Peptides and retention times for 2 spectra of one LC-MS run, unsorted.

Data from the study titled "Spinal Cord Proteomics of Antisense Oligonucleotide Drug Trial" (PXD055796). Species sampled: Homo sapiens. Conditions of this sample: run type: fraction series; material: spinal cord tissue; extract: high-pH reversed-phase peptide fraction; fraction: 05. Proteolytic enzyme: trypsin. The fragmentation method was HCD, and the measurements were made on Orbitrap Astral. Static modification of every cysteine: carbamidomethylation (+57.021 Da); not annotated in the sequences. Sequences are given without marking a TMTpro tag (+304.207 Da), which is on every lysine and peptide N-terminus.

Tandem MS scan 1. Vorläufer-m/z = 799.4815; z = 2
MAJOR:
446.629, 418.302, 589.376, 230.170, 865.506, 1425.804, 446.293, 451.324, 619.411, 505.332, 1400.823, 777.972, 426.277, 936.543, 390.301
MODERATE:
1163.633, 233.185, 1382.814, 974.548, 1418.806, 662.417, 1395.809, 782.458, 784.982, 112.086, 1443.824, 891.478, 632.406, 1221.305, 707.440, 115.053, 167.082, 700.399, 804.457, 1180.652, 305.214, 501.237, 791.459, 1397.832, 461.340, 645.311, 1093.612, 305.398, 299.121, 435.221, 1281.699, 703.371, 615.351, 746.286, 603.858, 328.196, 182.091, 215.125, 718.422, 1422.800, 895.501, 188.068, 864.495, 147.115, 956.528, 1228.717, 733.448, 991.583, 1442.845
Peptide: LSR(cit)AANTQK
Confidence: 90%
Next best: none
Ions assigned:
451.324	y1
865.506	y5
936.543	y6
1093.612	y7
1180.652	y8
418.302	b1
505.332	b2
662.417	b3
733.448	b4
1163.633	y8-NH3
390.301	a1
305.214	tag ion
RT: 2.3 min

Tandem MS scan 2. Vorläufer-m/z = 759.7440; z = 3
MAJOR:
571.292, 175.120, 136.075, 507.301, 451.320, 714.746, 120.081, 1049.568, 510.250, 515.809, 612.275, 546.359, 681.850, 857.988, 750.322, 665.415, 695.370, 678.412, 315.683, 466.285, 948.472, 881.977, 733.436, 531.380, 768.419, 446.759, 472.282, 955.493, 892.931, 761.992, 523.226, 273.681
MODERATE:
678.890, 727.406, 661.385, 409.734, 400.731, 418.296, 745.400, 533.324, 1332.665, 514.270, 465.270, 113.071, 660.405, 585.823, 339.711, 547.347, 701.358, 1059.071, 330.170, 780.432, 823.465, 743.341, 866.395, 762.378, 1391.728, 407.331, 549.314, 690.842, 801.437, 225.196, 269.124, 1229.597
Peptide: GALDR(cit)IVEYLVGDGPQNR
Confidence: 90%
Next best: none
Ions assigned:
175.120	y1
514.270	y4
571.292	y5
743.341	y7
955.493	y9
546.359	b3
661.385	b4
409.734	b5++
466.285	b6++
515.809	b7++
1229.597	y11-H2O
801.437	b5-NH3
400.731	b5-H2O++
507.301	b7-NH3++
136.075	Imm-Y
RT: 15.8 min